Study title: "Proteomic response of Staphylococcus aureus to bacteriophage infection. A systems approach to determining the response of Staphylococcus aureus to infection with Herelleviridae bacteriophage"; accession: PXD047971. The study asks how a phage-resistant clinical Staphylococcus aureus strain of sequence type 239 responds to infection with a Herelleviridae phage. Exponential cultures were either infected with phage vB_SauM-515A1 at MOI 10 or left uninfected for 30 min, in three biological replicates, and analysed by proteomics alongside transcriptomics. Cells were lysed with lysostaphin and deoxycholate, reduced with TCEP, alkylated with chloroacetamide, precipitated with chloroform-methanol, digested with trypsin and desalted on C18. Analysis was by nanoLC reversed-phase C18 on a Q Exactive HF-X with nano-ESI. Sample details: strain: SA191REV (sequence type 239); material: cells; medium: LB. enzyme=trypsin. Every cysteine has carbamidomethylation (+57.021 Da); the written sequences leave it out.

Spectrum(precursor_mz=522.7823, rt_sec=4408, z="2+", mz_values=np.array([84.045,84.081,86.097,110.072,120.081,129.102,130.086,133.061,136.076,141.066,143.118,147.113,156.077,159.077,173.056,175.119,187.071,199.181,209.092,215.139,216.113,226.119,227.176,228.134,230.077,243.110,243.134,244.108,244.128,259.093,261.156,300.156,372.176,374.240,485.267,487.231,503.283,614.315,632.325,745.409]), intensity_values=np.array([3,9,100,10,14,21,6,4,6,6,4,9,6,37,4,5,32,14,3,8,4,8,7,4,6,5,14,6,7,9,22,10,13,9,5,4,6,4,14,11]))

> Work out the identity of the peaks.
84.045 [E-H2O immonium], 84.081 [K-NH3 immonium], 86.097 [L/I immonium], 129.102 [y1-H2O], 130.086 [y1-NH3], 147.113 [y1], 159.077 [a2], 187.071 [b2], 199.181 [LL-CO internal], 215.139 [LE-CO internal], 227.176 [LL internal], 228.134 [LN internal], 243.134 [LE internal], 244.128 [y2-NH3], 259.093 [EE internal], 261.156 [y2], 300.156 [b3], 372.176 [LEE internal], 374.240 [y3], 485.267 [y4-H2O], 503.283 [y4], 614.315 [y5-H2O], 632.325 [y5], 745.409 [y6]

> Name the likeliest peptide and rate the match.
DALLEELNK, probability 99%

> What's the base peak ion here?
Assignment for m/z 86.097: L/I immonium, i.e. the immonium ion of leucine or isoleucine.